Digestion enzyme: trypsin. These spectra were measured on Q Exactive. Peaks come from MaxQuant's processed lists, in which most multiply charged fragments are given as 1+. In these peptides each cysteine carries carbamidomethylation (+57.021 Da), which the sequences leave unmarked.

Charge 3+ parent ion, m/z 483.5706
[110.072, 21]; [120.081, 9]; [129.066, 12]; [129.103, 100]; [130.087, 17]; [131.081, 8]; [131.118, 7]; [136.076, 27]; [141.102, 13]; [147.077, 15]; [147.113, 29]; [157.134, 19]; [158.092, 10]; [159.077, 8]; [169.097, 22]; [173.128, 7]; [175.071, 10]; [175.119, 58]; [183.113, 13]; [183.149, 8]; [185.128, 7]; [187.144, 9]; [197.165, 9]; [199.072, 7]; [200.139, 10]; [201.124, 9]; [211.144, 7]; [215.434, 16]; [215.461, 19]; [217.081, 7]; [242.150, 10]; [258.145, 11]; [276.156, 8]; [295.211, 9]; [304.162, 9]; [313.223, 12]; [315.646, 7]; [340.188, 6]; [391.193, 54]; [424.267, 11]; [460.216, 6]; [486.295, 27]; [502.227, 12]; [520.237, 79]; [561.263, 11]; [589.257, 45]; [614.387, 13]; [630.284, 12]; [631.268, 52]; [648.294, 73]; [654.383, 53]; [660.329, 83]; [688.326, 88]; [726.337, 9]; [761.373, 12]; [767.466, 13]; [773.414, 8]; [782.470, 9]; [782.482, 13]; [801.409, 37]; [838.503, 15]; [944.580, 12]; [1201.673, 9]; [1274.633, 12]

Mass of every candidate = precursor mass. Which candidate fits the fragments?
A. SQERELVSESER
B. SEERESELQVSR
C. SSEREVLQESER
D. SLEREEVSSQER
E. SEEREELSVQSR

C, which is SSEREVLQESER. b and y ions matched to peaks: 6 for A, 4 for B, 12 for C, 3 for D and 4 for E.

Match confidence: confident, 99%
Peak labels:
  147.077 a2
  158.092 y1-NH3
  175.071 b2
  175.119 y1
  199.072 internal SE-H2O
  217.081 internal SE
  242.150 internal LQ
  304.162 y2
  315.646 y5-H2O^2+
  391.193 y3
  460.216 b4
  502.227 y4-H2O
  520.237 y4
  561.263 a5
  589.257 b5
  630.284 y5-H2O
  631.268 y5-NH3
  648.294 y5
  660.329 a6
  688.326 b6
  761.373 y6
  773.414 a7
  801.409 b7
  1274.633 y10